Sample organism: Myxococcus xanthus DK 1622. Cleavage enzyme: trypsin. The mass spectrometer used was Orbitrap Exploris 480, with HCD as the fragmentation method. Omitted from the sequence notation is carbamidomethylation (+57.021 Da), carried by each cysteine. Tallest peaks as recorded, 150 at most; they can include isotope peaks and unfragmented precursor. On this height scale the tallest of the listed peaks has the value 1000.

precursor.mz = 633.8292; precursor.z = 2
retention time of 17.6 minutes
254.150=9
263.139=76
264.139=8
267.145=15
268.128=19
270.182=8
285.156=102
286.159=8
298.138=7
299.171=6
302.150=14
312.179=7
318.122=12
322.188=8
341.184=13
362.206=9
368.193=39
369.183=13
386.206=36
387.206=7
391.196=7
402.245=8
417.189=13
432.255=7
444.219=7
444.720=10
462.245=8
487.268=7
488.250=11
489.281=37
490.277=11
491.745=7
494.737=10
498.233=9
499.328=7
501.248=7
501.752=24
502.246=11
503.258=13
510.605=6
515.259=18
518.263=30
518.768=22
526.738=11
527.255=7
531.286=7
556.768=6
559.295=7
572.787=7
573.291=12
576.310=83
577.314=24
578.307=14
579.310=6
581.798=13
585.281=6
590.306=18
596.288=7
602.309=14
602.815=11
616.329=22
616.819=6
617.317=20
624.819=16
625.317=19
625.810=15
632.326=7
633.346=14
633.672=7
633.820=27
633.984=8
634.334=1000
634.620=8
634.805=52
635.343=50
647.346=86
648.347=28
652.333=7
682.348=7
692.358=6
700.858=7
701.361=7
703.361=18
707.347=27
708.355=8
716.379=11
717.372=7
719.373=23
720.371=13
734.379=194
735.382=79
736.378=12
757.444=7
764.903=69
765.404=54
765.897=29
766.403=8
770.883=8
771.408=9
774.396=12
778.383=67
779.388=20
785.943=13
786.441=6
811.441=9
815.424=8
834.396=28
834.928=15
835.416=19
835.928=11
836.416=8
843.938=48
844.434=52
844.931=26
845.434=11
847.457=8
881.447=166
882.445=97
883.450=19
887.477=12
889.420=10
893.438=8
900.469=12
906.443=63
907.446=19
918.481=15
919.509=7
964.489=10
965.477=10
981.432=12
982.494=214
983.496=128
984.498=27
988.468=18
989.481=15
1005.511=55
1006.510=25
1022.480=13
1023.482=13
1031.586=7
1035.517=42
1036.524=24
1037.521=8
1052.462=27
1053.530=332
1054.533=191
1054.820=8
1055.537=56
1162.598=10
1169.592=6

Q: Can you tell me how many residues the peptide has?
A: Residue count: 13.

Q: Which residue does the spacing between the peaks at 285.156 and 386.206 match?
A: Here the gap is 101.050, a match for threonine (T) with its residue mass of 101.048.

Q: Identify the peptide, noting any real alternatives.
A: {"NVATFSASGTVGR": 0.90}

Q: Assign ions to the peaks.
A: y4 at 432.255, y5 at 489.281, y6 at 576.310, y7 at 647.346, y8 at 734.379, y9 at 881.447, y10 at 982.494, y10++ at 491.745, y11 at 1053.530, b3 at 285.156, b4 at 386.206, b11 at 1035.517, y10-H2O at 964.489, y10-NH3 at 965.477, y11-H2O++ at 518.263, b3-H2O at 267.145, b3-NH3 at 268.128, b4-H2O at 368.193, b5-H2O at 515.259, precursor-H2O++ at 624.819, precursor-NH3++ at 625.317, b3 iso1 at 286.159, b4 iso1 at 387.206, y11-H2O++ iso1 at 518.768, y6 iso1 at 577.314, y7 iso1 at 648.347, y8 iso1 at 735.382, y9 iso1 at 882.445, y9 iso2 at 883.450, y10 iso1 at 983.496, y10 iso2 at 984.498, b11 iso1 at 1036.524, b11 iso2 at 1037.521, y11 iso1 at 1054.533, y11 iso2 at 1055.537

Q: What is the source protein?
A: Subtilisin-like protease PopC (popC, Q1DFT5), residues 377 to 389.